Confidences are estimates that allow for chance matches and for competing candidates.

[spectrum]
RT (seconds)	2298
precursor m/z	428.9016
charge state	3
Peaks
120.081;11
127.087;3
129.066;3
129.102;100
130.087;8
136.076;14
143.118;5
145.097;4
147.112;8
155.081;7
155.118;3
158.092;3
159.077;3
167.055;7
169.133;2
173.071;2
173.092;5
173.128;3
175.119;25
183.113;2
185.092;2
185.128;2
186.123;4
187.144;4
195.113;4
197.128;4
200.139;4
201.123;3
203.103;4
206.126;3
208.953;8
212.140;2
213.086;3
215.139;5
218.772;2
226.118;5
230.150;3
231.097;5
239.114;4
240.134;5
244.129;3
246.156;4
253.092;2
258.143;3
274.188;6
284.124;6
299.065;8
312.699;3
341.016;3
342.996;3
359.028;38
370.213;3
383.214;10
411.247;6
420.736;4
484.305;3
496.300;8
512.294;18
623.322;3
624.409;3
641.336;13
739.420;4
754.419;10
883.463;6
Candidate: TKATELETHVR 98%
Elemental formula: C54H93N17O19 | Monoisotopic mass: 1283.6834 Da | Mass error: -0.3 ppm
Labelled peaks: 158.092 [y(1)-NH3] | 175.119 [y(1)] | 206.126 [y(3)++] | 212.140 [b(2)-H2O] | 230.150 [b(2)] | 274.188 [y(2)] | 411.247 [y(3)] | 512.294 [y(4)] | 623.322 [y(5)-H2O] | 641.336 [y(5)] | 754.419 [y(6)] | 883.463 [y(7)]

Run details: Enzymatic digestion was performed using trypsin. Instrument = Q Exactive; fragmentation = HCD.